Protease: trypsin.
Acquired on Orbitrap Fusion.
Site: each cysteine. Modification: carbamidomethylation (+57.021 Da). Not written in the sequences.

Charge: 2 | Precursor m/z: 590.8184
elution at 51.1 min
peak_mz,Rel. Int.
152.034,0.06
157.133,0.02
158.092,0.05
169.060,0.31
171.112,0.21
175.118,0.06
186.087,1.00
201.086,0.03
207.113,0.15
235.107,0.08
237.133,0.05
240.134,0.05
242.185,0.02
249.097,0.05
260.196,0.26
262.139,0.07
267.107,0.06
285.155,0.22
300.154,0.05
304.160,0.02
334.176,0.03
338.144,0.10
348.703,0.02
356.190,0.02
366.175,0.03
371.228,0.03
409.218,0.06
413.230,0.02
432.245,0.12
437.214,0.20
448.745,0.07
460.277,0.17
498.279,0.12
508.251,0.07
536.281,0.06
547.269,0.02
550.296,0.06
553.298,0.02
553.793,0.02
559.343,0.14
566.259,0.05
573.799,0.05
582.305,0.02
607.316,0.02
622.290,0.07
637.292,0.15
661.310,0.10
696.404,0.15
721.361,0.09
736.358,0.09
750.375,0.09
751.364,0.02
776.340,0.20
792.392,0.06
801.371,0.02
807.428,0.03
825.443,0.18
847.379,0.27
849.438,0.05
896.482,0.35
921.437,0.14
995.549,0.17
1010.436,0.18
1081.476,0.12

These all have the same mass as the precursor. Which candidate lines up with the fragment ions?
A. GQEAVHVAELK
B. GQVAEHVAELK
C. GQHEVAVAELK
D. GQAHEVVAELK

B
Count the b and y ions that match: 12 for A, 18 for B, 10 for C and 10 for D.

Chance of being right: 0.99
Peak assignments:
  158.092 a2
  169.060 b2-NH3
  171.112 VA internal
  186.087 b2
  201.086 AE internal
  237.133 HV internal
  242.185 y2-H2O
  249.097 EH-H2O internal
  260.196 y2
  267.107 EH internal
  285.155 b3
  300.154 VAE internal
  338.144 AEH internal
  348.703 y6++
  356.190 b4
  366.175 EHV internal
  371.228 y3-H2O
  413.230 y7++
  437.214 VAEH internal
  448.745 y8++
  460.277 y4
  498.279 y9++
  553.298 y10-H2O++
  553.793 y10-NH3++
  559.343 y5
  582.305 precursor-NH3++
  622.290 b6
  696.404 y6
  721.361 b7
  792.392 b8
  807.428 y7-H2O
  825.443 y7
  896.482 y8
  921.437 b9
  995.549 y9